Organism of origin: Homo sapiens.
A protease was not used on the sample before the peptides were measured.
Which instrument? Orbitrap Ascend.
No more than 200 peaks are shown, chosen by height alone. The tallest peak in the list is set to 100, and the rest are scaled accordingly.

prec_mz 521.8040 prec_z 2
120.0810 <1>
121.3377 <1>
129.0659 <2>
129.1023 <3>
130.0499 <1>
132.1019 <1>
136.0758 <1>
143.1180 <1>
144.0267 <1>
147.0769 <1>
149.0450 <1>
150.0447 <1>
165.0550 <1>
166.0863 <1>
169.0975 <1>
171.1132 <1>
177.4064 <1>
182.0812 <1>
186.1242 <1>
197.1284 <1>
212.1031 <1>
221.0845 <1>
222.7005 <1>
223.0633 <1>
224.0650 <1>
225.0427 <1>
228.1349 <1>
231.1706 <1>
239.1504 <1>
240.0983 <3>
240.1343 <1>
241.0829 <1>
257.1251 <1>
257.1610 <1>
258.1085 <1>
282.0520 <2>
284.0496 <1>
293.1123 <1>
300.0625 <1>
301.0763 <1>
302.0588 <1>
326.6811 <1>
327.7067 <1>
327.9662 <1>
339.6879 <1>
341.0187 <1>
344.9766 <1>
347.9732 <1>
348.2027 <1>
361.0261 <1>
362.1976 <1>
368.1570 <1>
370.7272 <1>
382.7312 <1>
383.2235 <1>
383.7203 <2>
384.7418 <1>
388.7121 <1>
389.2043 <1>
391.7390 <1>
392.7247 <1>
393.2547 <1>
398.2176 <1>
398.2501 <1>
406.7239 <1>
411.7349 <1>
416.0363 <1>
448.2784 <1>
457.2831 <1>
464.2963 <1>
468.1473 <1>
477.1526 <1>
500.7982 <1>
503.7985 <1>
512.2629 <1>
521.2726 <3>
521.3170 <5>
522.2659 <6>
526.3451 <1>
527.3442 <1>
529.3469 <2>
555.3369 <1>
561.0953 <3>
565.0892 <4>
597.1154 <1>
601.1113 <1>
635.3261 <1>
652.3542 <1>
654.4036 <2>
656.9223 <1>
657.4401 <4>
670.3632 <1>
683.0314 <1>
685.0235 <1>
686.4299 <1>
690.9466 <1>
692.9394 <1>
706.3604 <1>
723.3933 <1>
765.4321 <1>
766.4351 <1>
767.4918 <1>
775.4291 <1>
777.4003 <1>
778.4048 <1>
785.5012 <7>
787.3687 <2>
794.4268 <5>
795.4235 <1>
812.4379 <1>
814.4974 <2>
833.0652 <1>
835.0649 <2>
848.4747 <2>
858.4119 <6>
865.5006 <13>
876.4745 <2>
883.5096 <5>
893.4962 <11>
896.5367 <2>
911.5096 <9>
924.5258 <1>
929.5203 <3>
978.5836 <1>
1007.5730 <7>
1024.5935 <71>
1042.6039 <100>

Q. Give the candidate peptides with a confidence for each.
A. EQQKRAAVL (very high)

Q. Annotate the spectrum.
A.
| m/z | ion |
|---|---|
| 1042.60 | precursor |
| 893.50 | b8-H2O |
| 911.51 | b8 |
| 785.50 | y7 |
| 794.43 | b7-H2O |
| 883.51 | a8 |
| 657.44 | y6 |
| 240.10 | b2-H2O |
| 529.35 | y5 |
| 896.54 | y8-NH3 |
| 812.44 | b7 |
| 231.17 | y2 |
| 258.11 | b2 |
| 368.16 | b3-H2O |
| 457.28 | y8++ |
| 406.72 | b7++ |
| 393.25 | y7++ |
| 132.10 | y1 |
| 723.39 | b6-H2O |
| 362.20 | b6-H2O++ |
| 241.08 | b2-NH3 |
| 670.36 | b5 |
| 652.35 | b5-H2O |
| 795.42 | b7-H2O isotope |
| 326.68 | b5-H2O++ |
| 384.74 | y7-NH3++ |

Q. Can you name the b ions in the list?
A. b2, b5, b7 and b8.

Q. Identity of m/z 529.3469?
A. It is y5 at m/z 529.3469: the last 5 residues (RAAVL), charge 1+.